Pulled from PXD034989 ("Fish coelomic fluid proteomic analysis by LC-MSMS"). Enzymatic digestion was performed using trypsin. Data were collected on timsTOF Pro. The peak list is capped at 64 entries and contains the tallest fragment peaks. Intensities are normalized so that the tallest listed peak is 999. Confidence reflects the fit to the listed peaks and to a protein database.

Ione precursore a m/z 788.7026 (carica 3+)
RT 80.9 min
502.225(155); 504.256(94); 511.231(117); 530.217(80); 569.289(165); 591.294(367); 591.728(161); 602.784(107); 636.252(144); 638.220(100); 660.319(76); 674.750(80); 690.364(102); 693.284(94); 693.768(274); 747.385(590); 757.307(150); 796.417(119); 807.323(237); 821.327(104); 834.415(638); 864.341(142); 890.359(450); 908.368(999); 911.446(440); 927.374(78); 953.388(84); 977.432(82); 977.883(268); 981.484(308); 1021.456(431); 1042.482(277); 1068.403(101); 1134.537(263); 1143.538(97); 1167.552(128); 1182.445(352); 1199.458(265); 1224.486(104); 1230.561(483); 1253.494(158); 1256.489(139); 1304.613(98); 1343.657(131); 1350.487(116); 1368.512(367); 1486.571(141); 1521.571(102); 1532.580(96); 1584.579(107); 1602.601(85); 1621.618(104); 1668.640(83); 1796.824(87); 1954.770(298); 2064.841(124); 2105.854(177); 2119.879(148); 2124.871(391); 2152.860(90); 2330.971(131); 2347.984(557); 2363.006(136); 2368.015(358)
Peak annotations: 502.225 = b8-H2O 2+, 511.231 = b8 2+, 530.217 = b4, 569.289 = y5, 602.784 = b10-NH3 2+, 693.284 = b5, 796.417 = y7, 807.323 = b6, 890.359 = b7-H2O, 908.368 = b7, 911.446 = y8, 1021.456 = b8, 1042.482 = y9, 1134.537 = b9, 1143.538 = y10, 1230.561 = y11, 1304.613 = b11-H2O, 1343.657 = y12
Likeliest peptide: DREEYNTILSTMDNIYSTAK - 0.99
Calculated mass: 2363.0951 Da
Mass error: -3.9 ppm
Bonds covered: 11 of 19
Protein match: Angiotensin-converting enzyme (ace, A0A8C9ZVH2)
Observed mass: 2363.086 Da
Stretches of unproven order: D1-E4, N14-I15, Y16-K20